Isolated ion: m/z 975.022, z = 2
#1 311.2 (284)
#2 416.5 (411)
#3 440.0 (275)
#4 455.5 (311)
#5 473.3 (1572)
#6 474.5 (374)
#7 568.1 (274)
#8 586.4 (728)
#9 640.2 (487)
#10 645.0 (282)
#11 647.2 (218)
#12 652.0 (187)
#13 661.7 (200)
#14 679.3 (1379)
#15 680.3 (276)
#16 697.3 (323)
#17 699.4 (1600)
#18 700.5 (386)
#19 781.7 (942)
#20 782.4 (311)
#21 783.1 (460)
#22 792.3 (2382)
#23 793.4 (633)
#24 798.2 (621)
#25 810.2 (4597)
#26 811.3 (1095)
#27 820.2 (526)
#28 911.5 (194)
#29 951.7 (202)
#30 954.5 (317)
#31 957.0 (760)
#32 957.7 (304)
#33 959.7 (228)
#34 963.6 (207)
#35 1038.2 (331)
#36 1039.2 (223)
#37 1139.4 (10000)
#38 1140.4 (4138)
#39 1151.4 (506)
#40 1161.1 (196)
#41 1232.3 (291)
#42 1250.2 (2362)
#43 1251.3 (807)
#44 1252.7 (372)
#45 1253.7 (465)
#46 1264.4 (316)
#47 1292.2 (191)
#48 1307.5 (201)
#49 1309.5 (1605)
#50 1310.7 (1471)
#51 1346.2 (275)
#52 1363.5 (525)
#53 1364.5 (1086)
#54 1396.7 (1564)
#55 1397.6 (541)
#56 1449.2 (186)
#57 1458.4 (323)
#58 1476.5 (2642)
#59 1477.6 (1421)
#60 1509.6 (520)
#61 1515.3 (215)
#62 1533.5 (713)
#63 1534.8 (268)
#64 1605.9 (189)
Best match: YFELSGLPMLVLIGPDGK
Match probability: 99%
Other possibilities: none in contention
Bond coverage: 11 of 17; Species: Oryza sativa; Precursor neutral mass: 1948.029 Da
Ion assignments: b3 at 440.0; y5 at 473.3; y6-H2O at 568.1; y6 at 586.4; b5 at 640.2; b6-H2O at 679.3; b6-H2O M+1 at 680.3; b6 at 697.3; y7 at 699.4; y7 M+1 at 700.5; b7-H2O at 792.3; b7-H2O M+1 at 793.4; y8 at 798.2; b7 at 810.2; b7 M+1 at 811.3; y9 at 911.5; b9 at 1038.2; b9 M+1 at 1039.2; y11 at 1139.4; y11 M+1 at 1140.4; b10 at 1151.4; b11 at 1250.2; b11 M+1 at 1251.3; y12 at 1252.7; y13 at 1309.5; y13 M+1 at 1310.7; b12 at 1363.5; y14 at 1396.7; y14 M+1 at 1397.6; b13 at 1476.5; b13 M+1 at 1477.6; y15 at 1509.6; b14 at 1533.5

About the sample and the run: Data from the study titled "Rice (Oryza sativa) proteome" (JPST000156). Sample organism: Oryza sativa. The digest was prepared with trypsin. The instrument used was LTQ Orbitrap. Fragment tolerance: 0.5 m/z.